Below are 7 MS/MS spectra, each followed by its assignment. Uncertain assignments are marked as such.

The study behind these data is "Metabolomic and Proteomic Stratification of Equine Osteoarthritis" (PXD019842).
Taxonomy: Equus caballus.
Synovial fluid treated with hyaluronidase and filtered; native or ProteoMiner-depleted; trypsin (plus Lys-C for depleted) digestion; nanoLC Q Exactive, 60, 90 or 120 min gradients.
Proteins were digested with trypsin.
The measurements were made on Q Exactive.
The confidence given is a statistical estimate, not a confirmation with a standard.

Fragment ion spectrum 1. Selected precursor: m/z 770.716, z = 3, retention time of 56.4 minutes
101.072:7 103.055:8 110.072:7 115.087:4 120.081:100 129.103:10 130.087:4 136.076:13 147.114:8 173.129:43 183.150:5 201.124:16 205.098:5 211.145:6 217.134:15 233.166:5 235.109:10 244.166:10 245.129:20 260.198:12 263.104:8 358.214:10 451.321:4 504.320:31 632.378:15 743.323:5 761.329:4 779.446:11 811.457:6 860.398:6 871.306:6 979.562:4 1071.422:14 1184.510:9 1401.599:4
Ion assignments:
110.072 → immonium H
120.081 → immonium F
129.103 → y1-H2O
130.087 → y1-NH3
147.114 → y1
173.129 → a2
201.124 → b2
205.098 → FG internal
217.134 → PF-CO internal
235.109 → FS internal
245.129 → PF internal
260.198 → y2
358.214 → PFL internal
504.320 → y4
632.378 → y6
779.446 → y7
979.562 → y9
1071.422 → b9
1184.510 → b10
Call: TVMWDHGDELFSLFGAPFLK
Reliability: 90%
Modifications: none; Source protein: Carboxylic ester hydrolase (LOC100050685, A0A9L0SFT5); Residues the ladder does not order: T1-V2, M3-E9, S12-L13, G15-A16, P17-F18

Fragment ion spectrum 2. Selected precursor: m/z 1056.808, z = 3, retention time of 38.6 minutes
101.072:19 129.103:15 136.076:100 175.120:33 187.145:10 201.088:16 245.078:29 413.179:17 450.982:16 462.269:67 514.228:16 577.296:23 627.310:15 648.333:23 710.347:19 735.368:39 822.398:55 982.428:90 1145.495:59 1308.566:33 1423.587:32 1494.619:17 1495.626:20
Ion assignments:
101.072 → immonium Q
136.076 → immonium Y
175.120 → y1
201.088 → AE internal
245.078 → ED internal
413.179 → b5-H2O
462.269 → y4
514.228 → b6-H2O
577.296 → y5
627.310 → b7-H2O
648.333 → y6
735.368 → y7
822.398 → y8
982.428 → y9
1145.495 → y10
1308.566 → y11
1423.587 → y12
1494.619 → y13
1495.626 → y13 isotope
Call: SGNTATLTISGVQAEDEADYYC(+57.02)SSADSSLR
Reliability: 90%
Modifications: carbamidomethylation on C22; Source protein: Immmunoglobulin lambda light chain variable region (IGL, A0A0A1E944); Residues the ladder does not order: S1-E17, S27-L29

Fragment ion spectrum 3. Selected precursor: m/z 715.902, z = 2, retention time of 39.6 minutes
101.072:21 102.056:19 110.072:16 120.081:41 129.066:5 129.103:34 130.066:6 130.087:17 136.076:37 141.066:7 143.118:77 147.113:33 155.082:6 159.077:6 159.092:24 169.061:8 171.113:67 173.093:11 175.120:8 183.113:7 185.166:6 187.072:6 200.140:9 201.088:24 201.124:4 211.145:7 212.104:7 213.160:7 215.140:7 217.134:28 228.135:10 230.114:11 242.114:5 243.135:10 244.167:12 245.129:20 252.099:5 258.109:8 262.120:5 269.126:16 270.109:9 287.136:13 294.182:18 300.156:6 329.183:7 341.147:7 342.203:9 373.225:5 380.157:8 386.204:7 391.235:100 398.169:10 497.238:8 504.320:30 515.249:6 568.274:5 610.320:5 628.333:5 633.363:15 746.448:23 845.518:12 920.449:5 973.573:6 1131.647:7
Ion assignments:
101.072 → immonium Q
102.056 → immonium E
120.081 → immonium F
129.103 → y1-H2O
130.087 → y1-NH3
141.066 → GT-H2O internal
143.118 → a2
147.113 → y1
159.077 → GT internal
169.061 → EG-H2O internal
171.113 → b2
173.093 → AE-CO internal
185.166 → VI-CO internal
187.072 → EG internal
200.140 → QV-CO internal
201.088 → AE internal
211.145 → LP internal
212.104 → TQ-H2O internal
213.160 → VI internal
215.140 → IE-CO internal
217.134 → PF-CO internal
228.135 → QV internal
230.114 → TQ internal
243.135 → IE internal
245.129 → PF internal
258.109 → AEG internal
269.126 → GTQ-H2O internal
287.136 → GTQ internal
294.182 → y2
300.156 → b3
329.183 → TQV internal
342.203 → VIE internal
373.225 → y3-H2O
386.204 → GTQV internal
391.235 → y3
504.320 → y4
568.274 → b6-H2O
633.363 → y5
746.448 → y6
845.518 → y7
973.573 → y8
1131.647 → y10
Call: VAEGTQVIELPFK
Reliability: 99%
Modifications: none; Source protein: Antithrombin-III (SERPINC1, A0A9L0S3J2); Residues the ladder does not order: V1-A2, G4-T5

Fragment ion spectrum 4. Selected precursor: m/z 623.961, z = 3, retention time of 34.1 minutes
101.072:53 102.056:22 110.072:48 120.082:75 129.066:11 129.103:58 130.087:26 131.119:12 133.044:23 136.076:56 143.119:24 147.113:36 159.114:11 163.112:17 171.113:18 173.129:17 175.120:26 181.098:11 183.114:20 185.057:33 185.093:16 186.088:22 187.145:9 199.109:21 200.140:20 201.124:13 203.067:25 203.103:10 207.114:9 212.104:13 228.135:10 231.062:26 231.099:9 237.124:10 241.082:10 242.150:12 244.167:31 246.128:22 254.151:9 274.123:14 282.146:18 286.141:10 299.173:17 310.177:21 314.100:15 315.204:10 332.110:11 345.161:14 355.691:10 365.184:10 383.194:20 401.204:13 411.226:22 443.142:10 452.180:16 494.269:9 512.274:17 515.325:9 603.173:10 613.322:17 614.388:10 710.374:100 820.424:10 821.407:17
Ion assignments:
101.072 → immonium Q
102.056 → immonium E
129.103 → y1-H2O
130.087 → y1-NH3
133.044 → immonium C(cam)
136.076 → immonium Y
147.113 → y1
203.067 → a2
231.062 → b2
299.173 → LAN internal
310.177 → y2
314.100 → b3-H2O
332.110 → b3
345.161 → C(+57.02)LA internal
355.691 → y6 2+
401.204 → PTTT internal
411.226 → y3
443.142 → b4-H2O
494.269 → y4-H2O
512.274 → y4
603.173 → b5-H2O
613.322 → y5
710.374 → y6
820.424 → y7-H2O
821.407 → y7-NH3
Call: DDTEC(+57.02)LANLQPTTTYK
Reliability: 99%
Modifications: carbamidomethylation on C5; Source protein: Transferrin (O97677); Residues the ladder does not order: E4-Q10

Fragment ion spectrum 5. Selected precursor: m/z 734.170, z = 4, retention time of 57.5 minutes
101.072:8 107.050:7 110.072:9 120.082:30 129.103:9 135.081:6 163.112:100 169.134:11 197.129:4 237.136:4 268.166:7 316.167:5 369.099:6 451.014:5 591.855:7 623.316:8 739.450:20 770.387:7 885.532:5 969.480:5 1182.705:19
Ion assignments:
101.072 → immonium Q
110.072 → immonium H
120.082 → immonium F
237.136 → b2
268.166 → PVA internal
316.167 → PFA internal
591.855 → y11 2+
623.316 → b6
739.450 → y7
770.387 → b7
969.480 → b9
1182.705 → y11
Call: HVSLEGFAQPVAVFLGVPFAKPPLGSLR
Reliability: 60%

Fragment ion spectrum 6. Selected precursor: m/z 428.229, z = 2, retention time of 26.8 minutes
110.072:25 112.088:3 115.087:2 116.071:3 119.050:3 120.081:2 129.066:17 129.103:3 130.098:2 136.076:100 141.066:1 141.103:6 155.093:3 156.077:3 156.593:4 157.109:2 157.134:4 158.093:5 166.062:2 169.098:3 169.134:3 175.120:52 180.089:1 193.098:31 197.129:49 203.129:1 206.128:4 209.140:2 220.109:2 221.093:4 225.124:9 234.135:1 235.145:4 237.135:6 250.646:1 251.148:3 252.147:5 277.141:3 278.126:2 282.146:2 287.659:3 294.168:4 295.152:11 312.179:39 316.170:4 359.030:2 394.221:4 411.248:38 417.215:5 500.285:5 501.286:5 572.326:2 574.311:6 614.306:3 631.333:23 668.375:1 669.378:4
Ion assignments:
110.072 → immonium H
112.088 → immonium R-NH3
136.076 → immonium Y
157.109 → y1-H2O
158.093 → y1-NH3
175.120 → y1
193.098 → GY-CO internal
197.129 → a2
209.140 → VH-CO internal
221.093 → GY internal
225.124 → b2
237.135 → VH internal
282.146 → b3
287.659 → y4 2+
294.168 → y2-H2O
295.152 → y2-NH3
312.179 → y2
316.170 → y5 2+
394.221 → y3-NH3
411.248 → y3
574.311 → y4
614.306 → y5-NH3
631.333 → y5
Call: (-17.03)-QIGYVHR
Reliability: 99%
Modifications: cyclisation to pyroglutamate on the N-terminus; Residues the ladder does not order: Q1-I2

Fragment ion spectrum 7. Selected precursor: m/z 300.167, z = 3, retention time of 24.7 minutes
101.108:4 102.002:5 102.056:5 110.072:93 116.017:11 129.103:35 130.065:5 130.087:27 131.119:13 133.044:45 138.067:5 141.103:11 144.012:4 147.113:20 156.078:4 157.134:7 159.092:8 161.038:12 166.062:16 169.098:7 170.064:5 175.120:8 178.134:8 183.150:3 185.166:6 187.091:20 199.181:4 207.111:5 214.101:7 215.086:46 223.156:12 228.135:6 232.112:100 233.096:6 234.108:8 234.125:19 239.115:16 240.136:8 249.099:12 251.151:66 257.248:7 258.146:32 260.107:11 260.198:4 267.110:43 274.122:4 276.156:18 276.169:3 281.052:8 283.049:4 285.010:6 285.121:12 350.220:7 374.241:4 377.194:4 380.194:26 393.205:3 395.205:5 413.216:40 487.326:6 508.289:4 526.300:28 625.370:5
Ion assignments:
101.108 → immonium K
102.056 → immonium E
110.072 → immonium H
129.103 → y1-H2O
130.087 → y1-NH3
133.044 → immonium C(cam)
147.113 → y1
207.111 → y3 2+
258.146 → y2-H2O
274.122 → b2
276.156 → y2
350.220 → VLH internal
380.194 → LHE internal
393.205 → y6 2+
395.205 → y3-H2O
413.216 → y3
508.289 → y4-H2O
526.300 → y4
625.370 → y5
Call: LC(+57.02)VLHEK
Reliability: 99%
Modifications: carbamidomethylation on C2; Residues the ladder does not order: none